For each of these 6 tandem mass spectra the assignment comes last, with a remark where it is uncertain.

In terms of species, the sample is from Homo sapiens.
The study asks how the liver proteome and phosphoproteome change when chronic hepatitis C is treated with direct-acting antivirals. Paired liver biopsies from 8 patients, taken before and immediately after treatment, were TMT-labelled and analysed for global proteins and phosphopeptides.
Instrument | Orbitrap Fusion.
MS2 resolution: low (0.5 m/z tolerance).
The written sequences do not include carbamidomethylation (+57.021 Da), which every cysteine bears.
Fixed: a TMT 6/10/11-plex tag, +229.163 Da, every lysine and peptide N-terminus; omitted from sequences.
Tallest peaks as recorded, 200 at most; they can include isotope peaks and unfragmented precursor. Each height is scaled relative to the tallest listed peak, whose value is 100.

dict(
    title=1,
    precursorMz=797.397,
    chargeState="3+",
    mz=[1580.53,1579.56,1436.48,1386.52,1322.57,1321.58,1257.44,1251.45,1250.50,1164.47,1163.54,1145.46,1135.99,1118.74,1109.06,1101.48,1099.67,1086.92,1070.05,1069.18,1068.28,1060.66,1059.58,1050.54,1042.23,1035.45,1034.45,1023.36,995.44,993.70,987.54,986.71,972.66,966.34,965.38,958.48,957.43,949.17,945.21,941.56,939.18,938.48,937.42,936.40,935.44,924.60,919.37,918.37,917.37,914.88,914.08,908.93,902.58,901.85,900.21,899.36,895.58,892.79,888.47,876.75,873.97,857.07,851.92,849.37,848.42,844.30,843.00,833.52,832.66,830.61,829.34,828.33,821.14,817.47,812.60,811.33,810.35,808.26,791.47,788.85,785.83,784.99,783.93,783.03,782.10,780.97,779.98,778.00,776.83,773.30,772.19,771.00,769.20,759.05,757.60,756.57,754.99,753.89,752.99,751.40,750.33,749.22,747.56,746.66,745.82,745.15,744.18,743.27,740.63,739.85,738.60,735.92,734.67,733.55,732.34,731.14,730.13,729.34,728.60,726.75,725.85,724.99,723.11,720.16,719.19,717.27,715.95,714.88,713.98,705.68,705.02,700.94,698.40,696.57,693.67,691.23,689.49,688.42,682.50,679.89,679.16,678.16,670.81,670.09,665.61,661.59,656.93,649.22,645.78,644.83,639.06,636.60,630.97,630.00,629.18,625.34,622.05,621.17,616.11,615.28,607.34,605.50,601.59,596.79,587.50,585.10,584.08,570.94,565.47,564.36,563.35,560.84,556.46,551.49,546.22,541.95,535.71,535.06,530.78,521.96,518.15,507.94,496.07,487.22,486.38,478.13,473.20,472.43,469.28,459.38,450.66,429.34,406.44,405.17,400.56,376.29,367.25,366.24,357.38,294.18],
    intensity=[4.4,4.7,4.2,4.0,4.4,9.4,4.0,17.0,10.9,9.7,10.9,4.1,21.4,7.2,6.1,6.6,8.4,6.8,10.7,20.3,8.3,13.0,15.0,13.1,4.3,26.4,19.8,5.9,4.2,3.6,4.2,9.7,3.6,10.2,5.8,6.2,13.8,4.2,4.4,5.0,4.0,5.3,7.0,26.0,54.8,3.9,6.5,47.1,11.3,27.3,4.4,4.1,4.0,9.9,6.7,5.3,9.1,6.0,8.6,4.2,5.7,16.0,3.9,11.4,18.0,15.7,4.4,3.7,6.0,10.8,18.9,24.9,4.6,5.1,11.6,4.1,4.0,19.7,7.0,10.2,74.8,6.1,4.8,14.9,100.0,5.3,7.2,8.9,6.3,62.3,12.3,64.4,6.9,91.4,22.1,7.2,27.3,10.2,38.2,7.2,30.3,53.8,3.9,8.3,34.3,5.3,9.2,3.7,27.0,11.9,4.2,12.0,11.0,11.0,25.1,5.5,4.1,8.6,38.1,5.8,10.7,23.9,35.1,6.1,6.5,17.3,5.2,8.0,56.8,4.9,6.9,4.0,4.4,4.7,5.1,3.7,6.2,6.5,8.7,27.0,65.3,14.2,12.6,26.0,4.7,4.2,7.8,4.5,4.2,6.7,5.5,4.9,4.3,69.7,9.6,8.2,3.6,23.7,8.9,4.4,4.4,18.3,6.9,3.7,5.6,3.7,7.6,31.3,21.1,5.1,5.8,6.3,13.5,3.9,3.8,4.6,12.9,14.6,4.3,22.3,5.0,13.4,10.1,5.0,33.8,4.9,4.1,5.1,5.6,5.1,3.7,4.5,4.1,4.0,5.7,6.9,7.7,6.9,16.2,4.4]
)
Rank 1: KGS[Phospho]SGNASEVSVACLTER (75%) or KGSS[Phospho]GNASEVSVACLTER (20%)
Same sequence; the site is what is uncertain.
Protein: Cytospin-A (SPECC1L, Q69YQ0)
Labelled peaks (top candidate): 357.38 (b3-H3PO4++) | 405.17 (y3) | 486.38 (b6-H3PO4++) | 521.96 (b7-H3PO4++) | 565.47 (b8-H3PO4++) | 570.94 (b7++) | 587.50 (b1) | 630.00 (b9-H3PO4++) | 678.16 (y5) | 679.16 (b9++) | 723.11 (b11-H3PO4++) | 728.60 (b10++) | 732.34 (y6-NH3) | 749.22 (y6) | 750.33 (y6 isotope) | 808.26 (b13-H3PO4++) | 812.60 (b12-H2O++) | 848.42 (y7) | 849.37 (y7 isotope) | 857.07 (b13++) | 917.37 (y8-H2O) | 935.44 (y8) | 936.40 (y8 isotope) | 1034.45 (y9) | 1059.58 (b17-H3PO4++) | 1099.67 (b17-H2O++) | 1163.54 (y10) | 1164.47 (y10 isotope) | 1250.50 (y11) | 1321.58 (y12) | 1322.57 (y12 isotope)

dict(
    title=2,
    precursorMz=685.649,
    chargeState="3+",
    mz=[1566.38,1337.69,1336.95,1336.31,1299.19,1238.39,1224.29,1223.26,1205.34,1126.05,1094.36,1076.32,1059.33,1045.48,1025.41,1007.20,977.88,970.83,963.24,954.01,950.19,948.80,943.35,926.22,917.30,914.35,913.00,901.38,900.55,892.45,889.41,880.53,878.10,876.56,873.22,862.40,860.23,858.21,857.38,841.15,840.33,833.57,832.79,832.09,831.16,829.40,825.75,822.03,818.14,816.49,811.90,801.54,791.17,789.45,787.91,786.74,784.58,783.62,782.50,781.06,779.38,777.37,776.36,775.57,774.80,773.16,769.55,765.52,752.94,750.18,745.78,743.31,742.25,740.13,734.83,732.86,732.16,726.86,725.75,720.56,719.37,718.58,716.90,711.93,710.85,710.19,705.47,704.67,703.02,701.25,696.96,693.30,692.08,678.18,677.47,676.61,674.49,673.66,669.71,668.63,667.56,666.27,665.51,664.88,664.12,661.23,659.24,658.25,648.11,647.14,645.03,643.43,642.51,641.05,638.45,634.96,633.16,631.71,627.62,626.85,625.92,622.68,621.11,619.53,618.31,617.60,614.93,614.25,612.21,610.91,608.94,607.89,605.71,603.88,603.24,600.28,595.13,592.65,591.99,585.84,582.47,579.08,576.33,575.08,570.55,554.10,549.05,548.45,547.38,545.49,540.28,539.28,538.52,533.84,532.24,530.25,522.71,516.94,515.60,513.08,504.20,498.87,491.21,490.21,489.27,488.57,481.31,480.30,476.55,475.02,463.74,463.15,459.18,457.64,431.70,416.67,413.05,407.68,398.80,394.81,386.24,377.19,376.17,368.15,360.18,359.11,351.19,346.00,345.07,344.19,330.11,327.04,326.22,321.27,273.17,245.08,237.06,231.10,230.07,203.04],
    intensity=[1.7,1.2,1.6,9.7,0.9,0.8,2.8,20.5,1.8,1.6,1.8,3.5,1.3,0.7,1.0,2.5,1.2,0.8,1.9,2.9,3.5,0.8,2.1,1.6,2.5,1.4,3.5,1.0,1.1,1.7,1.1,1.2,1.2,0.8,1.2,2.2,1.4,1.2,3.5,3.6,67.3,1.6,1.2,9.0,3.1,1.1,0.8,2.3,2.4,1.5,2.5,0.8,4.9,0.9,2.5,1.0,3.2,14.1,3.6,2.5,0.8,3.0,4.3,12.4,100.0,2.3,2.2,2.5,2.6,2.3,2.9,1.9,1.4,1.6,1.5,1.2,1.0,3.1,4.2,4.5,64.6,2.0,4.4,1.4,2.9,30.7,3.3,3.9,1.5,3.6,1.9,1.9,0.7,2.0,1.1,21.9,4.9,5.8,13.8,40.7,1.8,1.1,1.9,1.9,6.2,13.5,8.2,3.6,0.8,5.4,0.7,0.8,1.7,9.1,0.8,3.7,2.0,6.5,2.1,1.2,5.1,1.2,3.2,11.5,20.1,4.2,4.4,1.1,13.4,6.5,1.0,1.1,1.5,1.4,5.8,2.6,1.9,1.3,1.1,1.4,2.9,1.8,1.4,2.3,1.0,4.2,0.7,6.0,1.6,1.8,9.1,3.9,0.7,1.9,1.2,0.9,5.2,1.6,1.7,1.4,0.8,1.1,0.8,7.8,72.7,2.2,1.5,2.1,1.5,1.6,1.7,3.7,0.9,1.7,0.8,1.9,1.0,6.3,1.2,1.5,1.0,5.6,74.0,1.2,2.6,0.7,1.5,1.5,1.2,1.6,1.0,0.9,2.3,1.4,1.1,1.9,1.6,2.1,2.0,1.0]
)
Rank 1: SGSS[Phospho]S[Phospho]PDSEITELK (30%) or SGSSS[Phospho]PDS[Phospho]EITELK (25%) or SGS[Phospho]SS[Phospho]PDSEITELK (20%) or S[Phospho]GSSS[Phospho]PDSEITELK (5%) or another sequence or form (20%)
Same sequence; the site is what is uncertain.
Labelled peaks (top candidate): 360.18 (y4++) | 376.17 (y1) | 377.19 (y1 isotope) | 489.27 (y2) | 490.21 (y2 isotope) | 582.47 (y8++) | 600.28 (y3-H2O) | 612.21 (b9++) | 618.31 (y3) | 668.63 (b10++) | 710.19 (b11-H2O++) | 719.37 (y4) | 720.56 (y4 isotope) | 774.80 (b12-H2O++) | 783.62 (b12++) | 840.33 (b13++) | 1007.20 (b7) | 1223.26 (b9) | 1224.29 (b9 isotope) | 1336.31 (b10)

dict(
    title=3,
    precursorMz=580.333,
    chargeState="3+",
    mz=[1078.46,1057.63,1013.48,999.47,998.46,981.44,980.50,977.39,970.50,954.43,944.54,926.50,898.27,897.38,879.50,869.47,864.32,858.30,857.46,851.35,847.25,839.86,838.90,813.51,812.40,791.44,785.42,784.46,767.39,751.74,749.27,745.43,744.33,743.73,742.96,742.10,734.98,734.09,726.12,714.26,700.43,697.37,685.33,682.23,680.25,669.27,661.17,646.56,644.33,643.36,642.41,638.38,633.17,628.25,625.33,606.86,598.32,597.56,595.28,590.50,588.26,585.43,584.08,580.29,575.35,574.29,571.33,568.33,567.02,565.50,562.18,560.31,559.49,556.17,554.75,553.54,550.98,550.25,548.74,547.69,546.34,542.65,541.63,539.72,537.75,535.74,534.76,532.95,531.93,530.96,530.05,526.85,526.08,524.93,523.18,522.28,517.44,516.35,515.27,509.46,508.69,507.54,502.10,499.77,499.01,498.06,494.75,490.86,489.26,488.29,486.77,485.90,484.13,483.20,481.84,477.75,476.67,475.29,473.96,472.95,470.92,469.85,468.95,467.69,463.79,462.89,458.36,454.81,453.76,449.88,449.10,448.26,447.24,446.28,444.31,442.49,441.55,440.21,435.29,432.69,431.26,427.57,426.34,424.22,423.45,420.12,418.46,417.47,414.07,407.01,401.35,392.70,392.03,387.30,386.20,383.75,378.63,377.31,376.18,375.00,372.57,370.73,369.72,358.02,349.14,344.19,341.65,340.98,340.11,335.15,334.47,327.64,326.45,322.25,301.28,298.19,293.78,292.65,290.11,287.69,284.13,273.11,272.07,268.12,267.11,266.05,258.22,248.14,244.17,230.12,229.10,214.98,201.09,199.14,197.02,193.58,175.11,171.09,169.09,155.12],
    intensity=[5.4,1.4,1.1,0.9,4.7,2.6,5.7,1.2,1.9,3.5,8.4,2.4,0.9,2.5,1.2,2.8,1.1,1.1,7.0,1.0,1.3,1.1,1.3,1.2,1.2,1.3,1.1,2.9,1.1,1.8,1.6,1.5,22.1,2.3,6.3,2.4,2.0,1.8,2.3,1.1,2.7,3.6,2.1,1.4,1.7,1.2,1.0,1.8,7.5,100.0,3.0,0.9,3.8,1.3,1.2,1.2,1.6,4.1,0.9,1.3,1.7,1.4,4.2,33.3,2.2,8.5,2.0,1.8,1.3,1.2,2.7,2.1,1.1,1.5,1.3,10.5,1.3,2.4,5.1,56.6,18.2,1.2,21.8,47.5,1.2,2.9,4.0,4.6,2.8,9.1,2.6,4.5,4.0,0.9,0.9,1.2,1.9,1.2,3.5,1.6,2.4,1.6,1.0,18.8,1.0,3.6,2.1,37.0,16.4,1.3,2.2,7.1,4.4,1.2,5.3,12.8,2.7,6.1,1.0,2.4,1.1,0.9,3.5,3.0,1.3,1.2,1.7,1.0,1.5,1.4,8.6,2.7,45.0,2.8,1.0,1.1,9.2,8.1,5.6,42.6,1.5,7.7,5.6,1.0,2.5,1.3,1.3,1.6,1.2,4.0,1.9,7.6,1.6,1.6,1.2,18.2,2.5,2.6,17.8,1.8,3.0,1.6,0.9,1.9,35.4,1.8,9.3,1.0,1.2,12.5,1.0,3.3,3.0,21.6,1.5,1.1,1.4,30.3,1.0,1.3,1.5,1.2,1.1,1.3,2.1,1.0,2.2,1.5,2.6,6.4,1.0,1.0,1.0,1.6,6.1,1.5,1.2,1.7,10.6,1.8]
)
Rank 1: RES[Phospho]ISLTPVAK (99%)
Modifications: phosphorylation on S3; Chemical formula: C68[13C]8H134N17[15N]2O24P; Protein: Sodium/nucleoside cotransporter 1 (SLC28A1, O00337)
Labelled peaks: 292.65 (b3-H3PO4++) | 322.25 (y4++) | 341.65 (b3++) | 349.14 (b4-H3PO4++) | 376.18 (y1) | 377.31 (y1 isotope) | 392.70 (b5-H3PO4++) | 432.69 (b5-H2O++) | 441.55 (b5++) | 447.24 (y2) | 448.26 (y2 isotope) | 449.10 (b6-H3PO4++) | 489.26 (b6-H2O++) | 499.77 (b7-H3PO4++) | 515.27 (b2) | 516.35 (b2 isotope) | 539.72 (b7-H2O++) | 546.34 (y3) | 547.69 (p-H3PO4+++) | 574.29 (p-H2O+++) | 643.36 (y4) | 644.33 (y4 isotope) | 697.37 (b4-H3PO4) | 744.33 (y5) | 745.43 (y5 isotope) | 784.46 (b5-H3PO4) | 785.42 (b5-H3PO4 isotope) | 857.46 (y6) | 858.30 (y6 isotope) | 897.38 (b6-H3PO4) | 898.27 (b6-H3PO4 isotope) | 944.54 (y7) | 998.46 (b7-H3PO4) | 999.47 (b7-H3PO4 isotope) | 1078.46 (b7-H2O)

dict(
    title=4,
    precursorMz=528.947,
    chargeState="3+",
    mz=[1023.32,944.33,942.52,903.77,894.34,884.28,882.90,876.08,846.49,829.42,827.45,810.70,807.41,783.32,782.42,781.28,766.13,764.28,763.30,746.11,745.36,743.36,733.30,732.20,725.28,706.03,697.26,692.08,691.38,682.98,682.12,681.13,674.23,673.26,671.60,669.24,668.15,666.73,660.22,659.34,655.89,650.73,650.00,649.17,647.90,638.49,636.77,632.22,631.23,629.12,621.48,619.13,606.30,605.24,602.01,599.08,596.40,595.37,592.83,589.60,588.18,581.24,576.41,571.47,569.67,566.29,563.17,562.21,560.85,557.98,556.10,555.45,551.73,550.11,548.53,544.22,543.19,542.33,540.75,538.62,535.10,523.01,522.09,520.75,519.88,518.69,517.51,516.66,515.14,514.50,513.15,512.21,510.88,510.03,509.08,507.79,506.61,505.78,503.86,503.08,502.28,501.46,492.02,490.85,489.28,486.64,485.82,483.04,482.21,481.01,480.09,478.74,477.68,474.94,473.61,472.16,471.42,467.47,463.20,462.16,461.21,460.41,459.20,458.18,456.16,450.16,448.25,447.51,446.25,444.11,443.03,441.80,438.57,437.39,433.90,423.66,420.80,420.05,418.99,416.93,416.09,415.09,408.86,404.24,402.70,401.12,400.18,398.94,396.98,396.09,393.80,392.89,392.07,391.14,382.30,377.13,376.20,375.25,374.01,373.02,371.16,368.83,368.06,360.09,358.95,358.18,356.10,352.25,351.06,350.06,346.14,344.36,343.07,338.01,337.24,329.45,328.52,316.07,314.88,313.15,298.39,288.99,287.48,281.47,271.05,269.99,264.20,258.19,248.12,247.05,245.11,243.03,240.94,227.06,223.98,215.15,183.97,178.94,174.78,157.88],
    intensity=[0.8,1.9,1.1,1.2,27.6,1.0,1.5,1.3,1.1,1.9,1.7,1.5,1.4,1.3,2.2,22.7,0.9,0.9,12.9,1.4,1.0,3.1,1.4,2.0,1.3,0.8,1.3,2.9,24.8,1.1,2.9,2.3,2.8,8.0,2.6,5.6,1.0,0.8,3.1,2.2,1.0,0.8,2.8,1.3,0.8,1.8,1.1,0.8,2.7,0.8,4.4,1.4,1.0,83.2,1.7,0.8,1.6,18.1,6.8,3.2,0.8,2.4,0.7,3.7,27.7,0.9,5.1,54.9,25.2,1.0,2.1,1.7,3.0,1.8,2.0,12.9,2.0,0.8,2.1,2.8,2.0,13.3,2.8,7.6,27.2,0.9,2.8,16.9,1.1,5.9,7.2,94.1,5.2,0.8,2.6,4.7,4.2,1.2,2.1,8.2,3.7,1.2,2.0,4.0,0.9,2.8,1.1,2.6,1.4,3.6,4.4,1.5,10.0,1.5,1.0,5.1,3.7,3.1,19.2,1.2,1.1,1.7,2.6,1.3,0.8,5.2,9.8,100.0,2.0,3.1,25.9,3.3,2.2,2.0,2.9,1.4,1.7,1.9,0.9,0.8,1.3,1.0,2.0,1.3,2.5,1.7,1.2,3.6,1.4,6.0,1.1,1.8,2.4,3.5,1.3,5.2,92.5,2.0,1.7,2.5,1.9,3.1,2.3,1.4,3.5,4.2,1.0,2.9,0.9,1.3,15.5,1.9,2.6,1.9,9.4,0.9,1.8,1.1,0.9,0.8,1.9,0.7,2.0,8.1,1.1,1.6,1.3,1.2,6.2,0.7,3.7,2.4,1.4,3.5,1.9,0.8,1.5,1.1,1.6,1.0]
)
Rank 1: S[Phospho]PSSLLEDAK (90%) or SPS[Phospho]SLLEDAK (5%)
Same sequence; the site is what is uncertain.
Modifications: phosphorylation on S1; Chemical formula: C60[13C]8H116N13[15N]2O25P; Protein: Tyrosine-protein kinase ABL2 (ABL2, P42684)
Labelled peaks (top candidate): 281.47 (y3++) | 346.14 (y4++) | 376.20 (y1) | 377.13 (y1 isotope) | 396.09 (b2-H3PO4) | 396.98 (b2-H3PO4 isotope) | 447.51 (b6++ or y2) | 463.20 (b7-H3PO4++) | 503.08 (y7++ or b7-H2O++) | 512.21 (b7++) | 523.01 (p-H2O+++) | 544.22 (y3-H2O) | 560.85 (b8-H2O++) | 562.21 (y3) | 569.67 (b8++) | 581.24 (b3) | 605.24 (b9++) | 673.26 (y4-H2O) | 674.23 (y4-H2O isotope) | 691.38 (y4) | 763.30 (b5-H2O) | 764.28 (b5-H2O isotope) | 781.28 (b5) | 782.42 (b5 isotope) | 894.34 (b6)

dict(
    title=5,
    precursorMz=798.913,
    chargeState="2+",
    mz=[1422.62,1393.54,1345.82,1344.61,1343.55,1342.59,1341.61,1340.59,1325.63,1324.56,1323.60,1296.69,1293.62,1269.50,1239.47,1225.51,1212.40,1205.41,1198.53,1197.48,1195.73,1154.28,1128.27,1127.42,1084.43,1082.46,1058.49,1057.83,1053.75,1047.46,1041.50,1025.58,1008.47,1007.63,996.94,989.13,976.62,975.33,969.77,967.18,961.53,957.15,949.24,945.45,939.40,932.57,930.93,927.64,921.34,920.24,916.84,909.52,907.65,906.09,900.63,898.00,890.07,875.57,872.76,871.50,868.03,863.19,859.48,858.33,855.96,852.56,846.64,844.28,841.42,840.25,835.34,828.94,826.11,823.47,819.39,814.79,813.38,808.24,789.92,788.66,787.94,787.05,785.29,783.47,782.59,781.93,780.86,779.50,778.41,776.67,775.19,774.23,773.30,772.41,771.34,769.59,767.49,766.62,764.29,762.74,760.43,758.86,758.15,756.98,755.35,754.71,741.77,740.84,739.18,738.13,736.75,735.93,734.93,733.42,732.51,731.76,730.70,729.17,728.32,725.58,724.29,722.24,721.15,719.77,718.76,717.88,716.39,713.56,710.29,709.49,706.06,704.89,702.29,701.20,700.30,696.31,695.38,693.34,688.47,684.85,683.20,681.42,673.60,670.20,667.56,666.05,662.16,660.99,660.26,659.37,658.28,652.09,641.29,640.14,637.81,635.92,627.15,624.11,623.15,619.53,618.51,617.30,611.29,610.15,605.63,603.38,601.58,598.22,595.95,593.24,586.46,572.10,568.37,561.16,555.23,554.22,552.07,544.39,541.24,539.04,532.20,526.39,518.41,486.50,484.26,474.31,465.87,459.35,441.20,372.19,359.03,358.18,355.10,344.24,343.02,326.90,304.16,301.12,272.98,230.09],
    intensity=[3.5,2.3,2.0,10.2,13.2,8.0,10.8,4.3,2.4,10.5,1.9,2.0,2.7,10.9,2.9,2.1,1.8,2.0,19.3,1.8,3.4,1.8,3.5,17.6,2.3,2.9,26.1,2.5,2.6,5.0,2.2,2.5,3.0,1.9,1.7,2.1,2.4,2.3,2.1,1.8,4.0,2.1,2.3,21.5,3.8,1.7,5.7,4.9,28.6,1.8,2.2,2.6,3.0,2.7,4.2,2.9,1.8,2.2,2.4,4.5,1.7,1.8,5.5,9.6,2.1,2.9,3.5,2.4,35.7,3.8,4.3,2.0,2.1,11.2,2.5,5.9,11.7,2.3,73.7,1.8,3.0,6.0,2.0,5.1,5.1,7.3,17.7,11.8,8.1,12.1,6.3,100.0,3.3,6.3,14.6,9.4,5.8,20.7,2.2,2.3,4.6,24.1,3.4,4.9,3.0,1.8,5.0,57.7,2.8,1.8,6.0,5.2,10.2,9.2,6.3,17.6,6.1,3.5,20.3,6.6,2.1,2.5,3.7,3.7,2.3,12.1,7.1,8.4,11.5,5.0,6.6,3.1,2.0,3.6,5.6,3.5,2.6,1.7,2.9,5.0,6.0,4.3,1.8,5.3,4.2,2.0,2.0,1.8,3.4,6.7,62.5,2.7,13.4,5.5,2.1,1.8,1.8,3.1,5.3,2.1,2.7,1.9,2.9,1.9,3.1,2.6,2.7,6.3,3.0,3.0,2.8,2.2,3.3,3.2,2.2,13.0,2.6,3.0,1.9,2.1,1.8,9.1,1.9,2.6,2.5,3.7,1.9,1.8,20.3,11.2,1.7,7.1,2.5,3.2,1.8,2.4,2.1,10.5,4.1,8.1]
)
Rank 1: AAS[Phospho]LSSIPSGIER (99%)
Modifications: phosphorylation on S3; Chemical formula: C62[13C]4H115N17[15N]O25P
Labelled peaks: 301.12 (b1) | 304.16 (y2) | 344.24 (a2) | 372.19 (b2) | 441.20 (b3-H3PO4) | 474.31 (y4) | 554.22 (b4-H3PO4) | 555.23 (b4-H3PO4 isotope) | 561.16 (y5) | 641.29 (b5-H3PO4) | 658.28 (y6) | 659.37 (y6 isotope) | 728.32 (b6-H3PO4) | 729.17 (b6-H3PO4 isotope) | 771.34 (y7) | 772.41 (y7 isotope) | 789.92 (p-H2O++) | 841.42 (b7-H3PO4) | 858.33 (y8) | 859.48 (y8 isotope) | 921.34 (b7-H2O) | 939.40 (b7) | 945.45 (y9) | 1025.58 (b9-H3PO4) | 1058.49 (y10) | 1082.46 (b10-H3PO4) | 1127.42 (y11-H3PO4) | 1128.27 (y11-H3PO4 isotope) | 1195.73 (b11-H3PO4) | 1198.53 (y12-H3PO4) | 1225.51 (y11) | 1293.62 (b11) | 1324.56 (b12-H3PO4) | 1325.63 (b12-H3PO4 isotope) | 1422.62 (b12)

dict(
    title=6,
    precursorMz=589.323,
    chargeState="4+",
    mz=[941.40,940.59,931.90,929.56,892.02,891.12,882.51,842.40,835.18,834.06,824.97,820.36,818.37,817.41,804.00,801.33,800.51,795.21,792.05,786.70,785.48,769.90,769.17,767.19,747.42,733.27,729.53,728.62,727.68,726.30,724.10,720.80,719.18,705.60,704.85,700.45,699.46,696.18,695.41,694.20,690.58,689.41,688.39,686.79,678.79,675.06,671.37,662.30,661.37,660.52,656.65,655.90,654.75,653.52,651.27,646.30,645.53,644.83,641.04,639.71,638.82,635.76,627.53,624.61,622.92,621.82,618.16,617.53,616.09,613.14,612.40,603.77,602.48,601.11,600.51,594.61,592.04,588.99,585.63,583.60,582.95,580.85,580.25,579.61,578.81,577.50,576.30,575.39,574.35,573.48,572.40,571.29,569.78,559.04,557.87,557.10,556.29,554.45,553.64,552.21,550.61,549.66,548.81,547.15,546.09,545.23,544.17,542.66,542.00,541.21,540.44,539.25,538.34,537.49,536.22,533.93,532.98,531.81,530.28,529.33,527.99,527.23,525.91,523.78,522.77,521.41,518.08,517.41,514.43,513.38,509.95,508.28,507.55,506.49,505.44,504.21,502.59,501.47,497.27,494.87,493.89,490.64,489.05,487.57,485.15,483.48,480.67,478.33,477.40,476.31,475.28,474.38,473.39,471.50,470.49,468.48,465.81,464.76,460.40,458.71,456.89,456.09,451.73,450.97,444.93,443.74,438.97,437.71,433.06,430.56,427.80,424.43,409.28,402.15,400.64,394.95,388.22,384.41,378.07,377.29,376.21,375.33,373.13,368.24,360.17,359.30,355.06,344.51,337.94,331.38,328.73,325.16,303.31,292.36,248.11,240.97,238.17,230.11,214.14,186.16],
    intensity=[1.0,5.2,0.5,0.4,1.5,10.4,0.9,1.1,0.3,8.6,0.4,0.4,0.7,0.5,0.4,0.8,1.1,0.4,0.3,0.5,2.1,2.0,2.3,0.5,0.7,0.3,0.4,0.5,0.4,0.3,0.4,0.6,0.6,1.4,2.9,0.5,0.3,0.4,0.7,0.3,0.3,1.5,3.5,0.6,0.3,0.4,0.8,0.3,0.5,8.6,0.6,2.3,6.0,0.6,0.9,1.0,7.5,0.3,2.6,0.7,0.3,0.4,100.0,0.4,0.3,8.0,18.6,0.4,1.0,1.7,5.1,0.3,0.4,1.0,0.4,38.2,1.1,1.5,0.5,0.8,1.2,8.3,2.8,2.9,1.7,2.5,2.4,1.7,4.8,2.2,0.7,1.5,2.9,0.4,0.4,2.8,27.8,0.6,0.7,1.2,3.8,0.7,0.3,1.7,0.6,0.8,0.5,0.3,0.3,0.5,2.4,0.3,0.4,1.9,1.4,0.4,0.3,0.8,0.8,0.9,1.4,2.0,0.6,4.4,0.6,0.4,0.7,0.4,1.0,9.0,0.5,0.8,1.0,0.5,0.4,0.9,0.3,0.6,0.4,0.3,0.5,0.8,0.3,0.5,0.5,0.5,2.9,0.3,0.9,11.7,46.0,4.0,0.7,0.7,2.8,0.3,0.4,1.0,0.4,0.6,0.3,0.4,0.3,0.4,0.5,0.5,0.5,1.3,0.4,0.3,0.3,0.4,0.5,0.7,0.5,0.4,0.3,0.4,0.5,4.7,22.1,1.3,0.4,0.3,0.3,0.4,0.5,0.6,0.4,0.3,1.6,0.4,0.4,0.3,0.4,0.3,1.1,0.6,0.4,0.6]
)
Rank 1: KS[Phospho]FLHEQEENVVK (99%)
Modifications: phosphorylation on S2; Chemical formula: C94[13C]12H172N22[15N]3O32P; Protein: Ras GTPase-activating-like protein IQGAP2 (IQGAP2, Q13576)
Labelled peaks: 376.21 (y1) | 377.29 (y1 isotope) | 475.28 (y2) | 476.31 (y2 isotope) | 513.38 (b8+++) | 527.23 (b5-H3PO4++) | 556.29 (y3-H2O or b9+++) | 574.35 (y3) | 575.39 (y3 isotope) | 576.30 (b5++) | 594.61 (b10+++ or b11-H3PO4+++) | 627.53 (b11+++) | 641.04 (b6++) | 660.52 (b12+++) | 688.39 (y4) | 689.41 (y4 isotope) | 704.85 (b7++) | 834.06 (b9++) | 891.12 (b10++) | 940.59 (b11++)